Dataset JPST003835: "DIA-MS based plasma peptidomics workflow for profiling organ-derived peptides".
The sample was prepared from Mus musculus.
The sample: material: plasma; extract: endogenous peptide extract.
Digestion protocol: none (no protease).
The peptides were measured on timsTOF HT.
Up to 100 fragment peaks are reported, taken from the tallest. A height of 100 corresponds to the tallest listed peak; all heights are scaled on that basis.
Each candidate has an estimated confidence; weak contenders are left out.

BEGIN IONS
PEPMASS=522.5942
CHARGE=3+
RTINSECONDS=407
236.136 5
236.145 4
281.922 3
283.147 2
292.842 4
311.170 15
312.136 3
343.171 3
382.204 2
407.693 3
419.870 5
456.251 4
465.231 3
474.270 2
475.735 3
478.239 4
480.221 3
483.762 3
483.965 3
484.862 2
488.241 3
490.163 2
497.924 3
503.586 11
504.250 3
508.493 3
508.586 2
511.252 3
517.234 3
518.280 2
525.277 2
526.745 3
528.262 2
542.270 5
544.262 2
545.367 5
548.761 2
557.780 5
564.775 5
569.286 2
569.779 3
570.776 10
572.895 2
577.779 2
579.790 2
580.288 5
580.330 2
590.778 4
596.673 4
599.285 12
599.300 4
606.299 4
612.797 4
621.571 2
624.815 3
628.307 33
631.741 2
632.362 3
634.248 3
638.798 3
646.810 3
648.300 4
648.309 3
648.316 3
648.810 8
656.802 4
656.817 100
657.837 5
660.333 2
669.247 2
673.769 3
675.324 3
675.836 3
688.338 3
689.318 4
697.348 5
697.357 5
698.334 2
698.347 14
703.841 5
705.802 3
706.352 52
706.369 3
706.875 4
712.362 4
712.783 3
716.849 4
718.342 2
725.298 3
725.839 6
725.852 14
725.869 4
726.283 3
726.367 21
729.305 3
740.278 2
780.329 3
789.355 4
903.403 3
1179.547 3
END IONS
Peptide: GPVGPAGKNGDRGETGP (very high, 99%)
Share of listed intensity explained: 50%
Source protein: Collagen alpha-1(I) chain (Col1a1, P11087)
Protein's organism: Mus musculus
Observed mass: 1564.761 Da
Fragment ions: b3-H2O at 236.136, b4 at 311.170, int RGE at 343.171, b11 2+ at 475.735, y16 3+ at 503.586, b7-H2O at 518.280, int PAGKNG at 525.277, y11 2+ at 544.262, y12-H2O 2+ at 570.776, y12 2+ at 579.790, y6-NH3 at 599.285, y13 2+ at 628.307, b14 2+ at 646.810, y14-NH3 2+ at 648.300, y14 2+ at 656.817, b15-H2O 2+ at 688.338, b15 2+ at 697.348, y15 2+ at 706.352, b16-H2O 2+ at 716.849, b16 2+ at 725.852